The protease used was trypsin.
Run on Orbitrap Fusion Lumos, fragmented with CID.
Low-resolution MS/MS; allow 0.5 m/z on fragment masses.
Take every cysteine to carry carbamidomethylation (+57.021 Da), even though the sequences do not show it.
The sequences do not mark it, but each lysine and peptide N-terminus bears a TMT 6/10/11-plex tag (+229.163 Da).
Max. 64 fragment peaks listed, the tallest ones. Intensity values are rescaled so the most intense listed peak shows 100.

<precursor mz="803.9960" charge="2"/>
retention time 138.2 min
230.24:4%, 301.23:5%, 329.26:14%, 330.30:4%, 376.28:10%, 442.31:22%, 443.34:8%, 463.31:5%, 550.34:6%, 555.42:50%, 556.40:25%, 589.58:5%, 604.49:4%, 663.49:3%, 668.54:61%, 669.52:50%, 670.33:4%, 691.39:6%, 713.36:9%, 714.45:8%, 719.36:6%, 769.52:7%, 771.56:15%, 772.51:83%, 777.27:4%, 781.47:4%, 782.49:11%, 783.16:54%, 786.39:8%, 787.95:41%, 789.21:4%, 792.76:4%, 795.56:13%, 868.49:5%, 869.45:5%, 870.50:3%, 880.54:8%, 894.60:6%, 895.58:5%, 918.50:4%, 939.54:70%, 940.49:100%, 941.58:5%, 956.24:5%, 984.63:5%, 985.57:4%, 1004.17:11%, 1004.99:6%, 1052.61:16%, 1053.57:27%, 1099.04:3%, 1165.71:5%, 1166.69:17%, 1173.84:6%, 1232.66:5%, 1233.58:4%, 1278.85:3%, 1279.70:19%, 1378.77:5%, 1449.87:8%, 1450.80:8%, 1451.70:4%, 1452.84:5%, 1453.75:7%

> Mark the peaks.
  376.28 y1 +K
  463.31 y2 +S
  550.34 y3 +S
  713.36 y4 +Y
  939.54 y6 +PE
  1052.61 y7 +L
  1165.71 y8 +L
  1278.85 y9 +L
  329.26 b1 +V
  442.31 b2 +L
  555.42 b3 +L
  668.54 b4 +L
  894.60 b6 +PE
  301.23 a1
  443.34 b2 iso1

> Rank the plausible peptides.
VLLLPEYSSK
Confidence: 99%
Other possibilities: nothing close

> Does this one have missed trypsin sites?
No missed sites.

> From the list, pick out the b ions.
b1, b2, b3, b4 and b6.

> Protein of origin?
Ubiquitin-protein ligase E3A (UBE3A, Q05086), residues 846 to 855.